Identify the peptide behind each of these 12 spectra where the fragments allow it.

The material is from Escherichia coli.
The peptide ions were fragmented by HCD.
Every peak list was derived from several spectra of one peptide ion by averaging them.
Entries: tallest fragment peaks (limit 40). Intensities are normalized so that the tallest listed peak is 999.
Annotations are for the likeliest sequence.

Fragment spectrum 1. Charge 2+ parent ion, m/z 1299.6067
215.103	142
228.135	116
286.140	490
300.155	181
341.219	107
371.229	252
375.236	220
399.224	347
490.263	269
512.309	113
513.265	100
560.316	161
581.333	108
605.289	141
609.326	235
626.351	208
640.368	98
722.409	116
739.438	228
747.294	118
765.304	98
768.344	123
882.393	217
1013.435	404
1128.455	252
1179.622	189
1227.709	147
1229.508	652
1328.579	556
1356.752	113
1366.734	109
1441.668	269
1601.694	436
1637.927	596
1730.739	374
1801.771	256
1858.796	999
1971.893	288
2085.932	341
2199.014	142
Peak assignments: [(375.236, "y3"), (490.263, "y4"), (605.289, "y5"), (882.393, "y7"), (1013.435, "y8"), (1128.455, "y9"), (1229.508, "y10"), (1328.579, "y11"), (1441.668, "y12"), (1601.694, "y13"), (1730.739, "y14"), (1801.771, "y15"), (1858.796, "y16"), (1971.893, "y17"), (215.103, "b2"), (286.140, "b3"), (399.224, "b4"), (512.309, "b5"), (609.326, "b6-H2O"), (722.409, "b7-H2O"), (371.229, "a4"), (300.155, "internal DAI")]
Proposed sequence: VDAILN[+0.9840]LGAEC[+57.0215]IVTDMNYDDTVR
Estimated probability: 0.99
Alternatives: none in contention

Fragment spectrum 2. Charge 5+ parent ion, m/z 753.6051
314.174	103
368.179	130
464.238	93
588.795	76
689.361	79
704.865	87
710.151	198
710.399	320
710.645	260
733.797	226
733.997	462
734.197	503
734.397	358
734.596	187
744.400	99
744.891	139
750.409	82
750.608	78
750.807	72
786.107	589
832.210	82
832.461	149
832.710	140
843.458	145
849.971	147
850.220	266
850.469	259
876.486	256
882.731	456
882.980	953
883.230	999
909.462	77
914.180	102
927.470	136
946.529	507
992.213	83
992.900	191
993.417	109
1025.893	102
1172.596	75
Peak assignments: [(786.107, "y22^3"), (843.458, "y24^3"), (876.486, "y25^3"), (914.180, "y26^3"), (946.529, "y27^3"), (992.213, "y28^3"), (1025.893, "y29^3"), (733.797, "y34^5"), (368.179, "b3"), (689.361, "b6"), (927.470, "b8"), (464.238, "b8^2"), (704.865, "b13^2"), (909.462, "b8-H2O"), (733.997, "y34^5 M+1"), (734.197, "y34^5 M+2"), (734.397, "y34^5 M+3")]
Proposed sequence: VHMAHITHPLVGDPVYGGRPRPPKGASEAFISTLR
Estimated probability: 0.60
Alternatives: none in contention

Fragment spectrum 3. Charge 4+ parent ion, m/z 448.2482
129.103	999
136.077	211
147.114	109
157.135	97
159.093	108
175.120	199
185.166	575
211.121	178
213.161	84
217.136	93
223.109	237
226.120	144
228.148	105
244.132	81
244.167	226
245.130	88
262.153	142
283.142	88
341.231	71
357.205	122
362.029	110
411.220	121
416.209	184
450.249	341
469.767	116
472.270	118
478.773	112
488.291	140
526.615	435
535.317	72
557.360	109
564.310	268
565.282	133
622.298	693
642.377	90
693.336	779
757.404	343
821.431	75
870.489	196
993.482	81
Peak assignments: [(175.120, "y1"), (450.249, "y3"), (565.282, "y4"), (283.142, "y4^2"), (622.298, "y5"), (693.336, "y6"), (821.431, "y7"), (411.220, "y7^2"), (993.482, "y9"), (526.615, "y14^3"), (564.310, "y15^3"), (213.161, "b2"), (185.166, "a2"), (217.136, "internal PF-CO"), (228.148, "internal AR"), (244.132, "internal DK"), (245.130, "internal PF"), (341.231, "internal IAR"), (472.270, "internal ARPF")]
Proposed sequence: VIARPFIGDKAGDFQR
Estimated probability: 0.99
Alternatives: none in contention

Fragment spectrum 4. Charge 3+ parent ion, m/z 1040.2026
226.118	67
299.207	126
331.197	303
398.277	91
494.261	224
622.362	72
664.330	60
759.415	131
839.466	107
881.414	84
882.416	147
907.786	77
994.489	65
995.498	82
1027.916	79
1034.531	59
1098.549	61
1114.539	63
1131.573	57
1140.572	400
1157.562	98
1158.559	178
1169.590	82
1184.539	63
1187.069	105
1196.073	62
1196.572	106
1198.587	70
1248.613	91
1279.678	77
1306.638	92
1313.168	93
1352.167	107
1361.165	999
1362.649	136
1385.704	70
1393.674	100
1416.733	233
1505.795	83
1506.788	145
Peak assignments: [(331.197, "y3"), (494.261, "y4"), (622.362, "y5"), (759.415, "y6"), (1169.590, "y9"), (1306.638, "y10"), (1393.674, "y11"), (1506.788, "y12"), (1140.572, "y18^2"), (1248.613, "y20^2"), (1361.165, "y22^2"), (398.277, "b4"), (839.466, "b8"), (1279.678, "b12"), (1313.168, "b22^2"), (1131.573, "y18-H2O^2"), (1352.167, "y22-H2O^2"), (1385.704, "b23-H2O^2"), (1034.531, "parent-NH3^3"), (226.118, "internal PQ"), (299.207, "internal LGK")]
Proposed sequence: VLGKPQTDPTLEWFLSHC[+57.0215]HIHKYPSK
Estimated probability: 0.90
Alternatives: none in contention

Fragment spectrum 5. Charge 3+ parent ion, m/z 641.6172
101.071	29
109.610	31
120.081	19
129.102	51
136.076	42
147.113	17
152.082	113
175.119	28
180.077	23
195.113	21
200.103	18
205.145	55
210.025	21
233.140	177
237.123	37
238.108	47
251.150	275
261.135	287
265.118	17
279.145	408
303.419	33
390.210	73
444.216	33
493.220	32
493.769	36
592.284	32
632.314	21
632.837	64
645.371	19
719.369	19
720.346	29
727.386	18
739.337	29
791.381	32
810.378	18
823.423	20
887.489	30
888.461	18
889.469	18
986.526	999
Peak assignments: [(175.119, "y1"), (493.220, "y4"), (592.284, "y5"), (720.346, "y6"), (791.381, "y7"), (265.118, "b2"), (727.386, "y7-CH4SO"), (237.123, "a2"), (101.071, "immonium Q"), (136.076, "immonium Y")]
Proposed sequence: TYGYMN[+0.9840]GSSAVAQVNM[+15.9949]GR
Estimated probability: 0.90
Alternatives: none in contention

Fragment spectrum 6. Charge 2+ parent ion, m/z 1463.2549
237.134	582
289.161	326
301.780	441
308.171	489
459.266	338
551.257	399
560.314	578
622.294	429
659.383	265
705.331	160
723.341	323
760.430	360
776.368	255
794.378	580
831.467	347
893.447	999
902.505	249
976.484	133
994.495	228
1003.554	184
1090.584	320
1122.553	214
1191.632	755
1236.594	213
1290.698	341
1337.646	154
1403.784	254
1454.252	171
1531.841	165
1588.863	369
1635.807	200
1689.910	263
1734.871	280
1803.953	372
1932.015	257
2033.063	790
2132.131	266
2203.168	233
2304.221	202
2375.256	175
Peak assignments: [(289.161, "y2"), (459.266, "y4"), (560.314, "y5"), (659.383, "y6"), (760.430, "y7"), (831.467, "y8"), (902.505, "y9"), (1003.554, "y10"), (1090.584, "y11"), (1191.632, "y12"), (1290.698, "y13"), (1403.784, "y14"), (1531.841, "y16"), (1588.863, "y17"), (1689.910, "y18"), (1803.953, "y19"), (1932.015, "y20"), (2033.063, "y21"), (2132.131, "y22"), (2203.168, "y23"), (2304.221, "y24"), (2375.256, "y25"), (237.134, "b2"), (308.171, "b3"), (551.257, "b6"), (622.294, "b7"), (723.341, "b8"), (794.378, "b9"), (893.447, "b10"), (994.495, "b11"), (1122.553, "b12"), (1236.594, "b13"), (1337.646, "b14"), (1635.807, "b18"), (1734.871, "b19"), (705.331, "b8-H2O"), (776.368, "b9-H2O"), (976.484, "b11-H2O"), (1454.252, "parent-H2O^2")]
Proposed sequence: VHAGGEATAVTQNTGGALVTSTAATVTGINR
Estimated probability: 0.99
Alternatives: none in contention

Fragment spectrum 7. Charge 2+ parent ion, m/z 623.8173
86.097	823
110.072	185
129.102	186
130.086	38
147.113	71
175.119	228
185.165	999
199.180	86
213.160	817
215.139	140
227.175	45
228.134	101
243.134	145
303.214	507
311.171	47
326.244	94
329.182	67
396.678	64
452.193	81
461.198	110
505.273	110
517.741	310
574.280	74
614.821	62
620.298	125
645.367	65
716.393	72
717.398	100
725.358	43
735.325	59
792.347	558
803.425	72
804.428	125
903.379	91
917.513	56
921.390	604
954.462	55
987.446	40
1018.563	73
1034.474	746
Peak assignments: [(175.119, "y1"), (303.214, "y2"), (505.273, "y4"), (620.298, "y5"), (735.325, "y6"), (792.347, "y7"), (396.678, "y7^2"), (921.390, "y8"), (461.198, "y8^2"), (1034.474, "y9"), (517.741, "y9^2"), (574.280, "y10^2"), (213.160, "b2"), (326.244, "b3"), (903.379, "y8-H2O"), (452.193, "y8-H2O^2"), (185.165, "a2"), (199.180, "internal II-CO"), (215.139, "internal IE-CO"), (227.175, "internal II"), (243.134, "internal IE"), (86.097, "immonium L/I")]
Proposed sequence: VIIEGDDSDKR
Estimated probability: 0.99
Alternatives: none in contention

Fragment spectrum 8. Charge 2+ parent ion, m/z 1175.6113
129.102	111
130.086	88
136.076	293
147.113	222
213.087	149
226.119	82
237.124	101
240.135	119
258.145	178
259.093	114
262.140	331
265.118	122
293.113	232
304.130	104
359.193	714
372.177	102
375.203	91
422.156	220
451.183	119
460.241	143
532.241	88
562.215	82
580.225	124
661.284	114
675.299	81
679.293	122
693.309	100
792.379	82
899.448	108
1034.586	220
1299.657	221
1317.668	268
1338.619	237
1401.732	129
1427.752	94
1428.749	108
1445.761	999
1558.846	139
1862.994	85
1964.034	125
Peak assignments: [(147.113, "y1"), (262.140, "y2"), (359.193, "y3"), (460.241, "y4"), (1445.761, "y13"), (1558.846, "y14"), (258.145, "b3"), (679.293, "b6"), (792.379, "b7"), (1338.619, "b12"), (130.086, "y1-NH3"), (1427.752, "y13-H2O"), (240.135, "b3-H2O"), (532.241, "b5-H2O"), (661.284, "b6-H2O"), (129.102, "a2"), (213.087, "internal PD"), (226.119, "internal PQ"), (237.124, "internal TY-CO"), (259.093, "internal EE"), (265.118, "internal TY"), (293.113, "internal YE"), (372.177, "internal EEL"), (422.156, "internal YEE"), (451.183, "internal GTYE"), (136.076, "immonium Y"), (1428.749, "y13-H2O M+1")]
Proposed sequence: VGTYEELIPQADLVINLTPDK + a sodium ion in place of a proton (+21.982 Da) (site open)
Estimated probability: 0.90
Alternatives: none in contention

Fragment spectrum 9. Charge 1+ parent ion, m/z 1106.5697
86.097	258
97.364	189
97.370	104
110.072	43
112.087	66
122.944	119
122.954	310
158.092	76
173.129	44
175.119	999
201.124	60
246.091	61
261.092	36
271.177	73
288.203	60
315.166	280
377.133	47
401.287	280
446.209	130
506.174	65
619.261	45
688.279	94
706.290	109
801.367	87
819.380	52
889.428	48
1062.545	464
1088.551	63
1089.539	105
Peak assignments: [(175.119, "y1"), (288.203, "y2"), (401.287, "y3"), (201.124, "b2"), (315.166, "b3"), (446.209, "b4"), (706.290, "b6"), (819.380, "b7"), (889.428, "y7-NH3"), (688.279, "b6-H2O"), (801.367, "b7-H2O"), (173.129, "a2"), (1088.551, "parent-H2O"), (1089.539, "parent-NH3"), (246.091, "internal NM"), (261.092, "internal ME"), (377.133, "internal NMM"), (506.174, "internal NMME"), (86.097, "immonium L/I"), (112.087, "immonium R-NH3")]
Proposed sequence: TVNMMELIR
Estimated probability: 0.99
Alternatives: none in contention

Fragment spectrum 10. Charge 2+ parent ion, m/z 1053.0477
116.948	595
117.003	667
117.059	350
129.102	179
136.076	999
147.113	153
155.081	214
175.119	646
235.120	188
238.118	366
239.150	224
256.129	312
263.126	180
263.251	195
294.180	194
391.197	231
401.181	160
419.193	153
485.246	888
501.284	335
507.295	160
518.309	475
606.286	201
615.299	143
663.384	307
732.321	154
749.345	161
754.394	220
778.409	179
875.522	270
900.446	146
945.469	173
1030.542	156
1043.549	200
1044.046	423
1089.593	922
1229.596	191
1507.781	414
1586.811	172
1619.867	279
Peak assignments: [(175.119, "y1"), (518.309, "y4"), (875.522, "y7"), (1619.867, "y14"), (501.284, "y4-NH3"), (239.150, "b2-NH3"), (1044.046, "parent-H2O^2")]
Proposed sequence: VRN[+0.9840]DMGLTNVEIMIPFVR
Estimated probability: 0.40
Alternatives: VRNDMGLTN[+0.9840]VEIMIPFVR (0.20)
These differ only in where the modification sits.

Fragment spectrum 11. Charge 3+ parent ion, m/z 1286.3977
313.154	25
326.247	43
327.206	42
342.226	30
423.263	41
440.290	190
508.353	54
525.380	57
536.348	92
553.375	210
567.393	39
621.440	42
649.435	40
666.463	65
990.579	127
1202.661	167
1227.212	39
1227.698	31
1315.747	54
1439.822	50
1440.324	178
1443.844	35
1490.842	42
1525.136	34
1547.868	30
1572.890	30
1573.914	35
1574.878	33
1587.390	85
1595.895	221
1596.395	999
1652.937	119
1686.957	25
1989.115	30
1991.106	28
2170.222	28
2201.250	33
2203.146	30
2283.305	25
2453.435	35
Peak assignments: [(990.579, "y9"), (1202.661, "y11"), (1315.747, "y12"), (1443.844, "y13"), (1572.890, "y14"), (2170.222, "y19"), (2283.305, "y20"), (2453.435, "y22"), (1227.212, "y22^2"), (1440.324, "y26^2"), (1490.842, "y27^2"), (1547.868, "y28^2"), (1596.395, "y29^2"), (1652.937, "y30^2"), (326.247, "b3"), (440.290, "b4"), (553.375, "b5"), (666.463, "b6"), (342.226, "y3-NH3"), (1587.390, "y29-H2O^2"), (423.263, "b4-NH3"), (536.348, "b5-NH3"), (649.435, "b6-NH3"), (525.380, "a5"), (313.154, "internal PNT"), (1227.698, "y22^2 M+1"), (1573.914, "y14 M+1")]
Proposed sequence: VLINLLPNTPETVGIIN[+0.9840]QQLLEKLPDGAYLLNLAR
Estimated probability: 0.90
Alternatives: none in contention

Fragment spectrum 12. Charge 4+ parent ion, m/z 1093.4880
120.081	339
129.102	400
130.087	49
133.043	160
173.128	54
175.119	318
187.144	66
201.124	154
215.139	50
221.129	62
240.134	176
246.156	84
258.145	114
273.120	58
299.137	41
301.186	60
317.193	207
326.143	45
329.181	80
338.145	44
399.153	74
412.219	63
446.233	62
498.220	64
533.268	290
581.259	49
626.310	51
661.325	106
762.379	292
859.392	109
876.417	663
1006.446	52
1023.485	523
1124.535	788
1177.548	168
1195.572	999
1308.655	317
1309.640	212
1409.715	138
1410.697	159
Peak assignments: [(175.119, "y1"), (246.156, "y2"), (317.193, "y3"), (446.233, "y4"), (533.268, "y5"), (661.325, "y6"), (762.379, "y7"), (876.417, "y8"), (1023.485, "y9"), (1124.535, "y10"), (1195.572, "y11"), (1308.655, "y12"), (1409.715, "y13"), (201.124, "b2"), (258.145, "b3"), (329.181, "b4"), (859.392, "y8-NH3"), (240.134, "b3-H2O"), (412.219, "b5-H2O"), (173.128, "a2"), (301.186, "a4"), (187.144, "internal TI-CO"), (215.139, "internal TI"), (399.153, "internal PGED"), (498.220, "internal PGEDV"), (120.081, "immonium F"), (133.043, "immonium C(cam)"), (1309.640, "y12 M+1"), (1410.697, "y13 M+1")]
Proposed sequence: VTGATC[+57.0215]N[+0.9840]GESSDGFTFKPGEDVTC[+57.0215]VAGN[+0.9840]TTIATFNTQSEAAR
Estimated probability: 0.90
Alternatives: none in contention